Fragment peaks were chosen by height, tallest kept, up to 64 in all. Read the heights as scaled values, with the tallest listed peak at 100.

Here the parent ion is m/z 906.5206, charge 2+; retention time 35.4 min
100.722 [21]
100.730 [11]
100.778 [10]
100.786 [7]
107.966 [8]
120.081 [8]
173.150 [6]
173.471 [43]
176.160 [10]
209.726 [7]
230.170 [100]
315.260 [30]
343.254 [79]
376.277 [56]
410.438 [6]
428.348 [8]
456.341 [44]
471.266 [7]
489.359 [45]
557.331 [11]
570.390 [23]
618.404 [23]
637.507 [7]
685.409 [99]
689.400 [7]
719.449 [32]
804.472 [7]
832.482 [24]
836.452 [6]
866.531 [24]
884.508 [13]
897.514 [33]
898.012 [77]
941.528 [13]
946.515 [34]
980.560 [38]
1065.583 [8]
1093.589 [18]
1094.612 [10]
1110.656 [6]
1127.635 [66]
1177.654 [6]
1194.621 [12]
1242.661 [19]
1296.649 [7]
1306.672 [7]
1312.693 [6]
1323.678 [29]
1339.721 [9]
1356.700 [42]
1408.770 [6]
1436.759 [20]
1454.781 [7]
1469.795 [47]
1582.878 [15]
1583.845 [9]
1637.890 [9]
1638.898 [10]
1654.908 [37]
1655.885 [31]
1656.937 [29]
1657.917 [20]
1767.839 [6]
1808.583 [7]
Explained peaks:
  376.277 y1 +K(+229.16)
  489.359 y2 +L
  618.404 y3 +E
  719.449 y4 +T
  866.531 y5 +F
  980.560 y6 +N
  1127.635 y7 +F
  1242.661 y8 +D
  1356.700 y9 +N
  1469.795 y10 +L
  343.254 b1 +(+229.16)-L
  456.341 b2 +L
  570.390 b3 +N
  685.409 b4 +D
  832.482 b5 +F
  946.515 b6 +N
  1093.589 b7 +F
  1194.621 b8 +T
  1323.678 b9 +E
  1436.759 b10 +L
  1306.672 b9-NH3
  315.260 a1
  428.348 a2
  1408.770 a10
  897.514 p-H2O^2
  898.012 p-NH3^2
  120.081 imm F
  230.170 tag ion
Matches:
- (+229.16)-LLNDFNFTELK(+229.16)	99%
Theoretical neutral mass: 1811.0235 Da | Mass error: +1.7 ppm | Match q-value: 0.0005 | From protein: DNA-directed RNA polymerase subunit (rpoC1, A0A218N8D6) | Location: 1291-1301 | Neutral mass: 1811.027 Da

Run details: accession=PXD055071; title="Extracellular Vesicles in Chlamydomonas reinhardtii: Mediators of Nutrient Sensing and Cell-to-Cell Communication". Species sampled: Chlamydomonas reinhardtii. Sample details: material: extracellular vesicles from culture medium. The proteins had been digested by trypsin. Acquisition details: instrument Orbitrap Fusion, fragmentation HCD.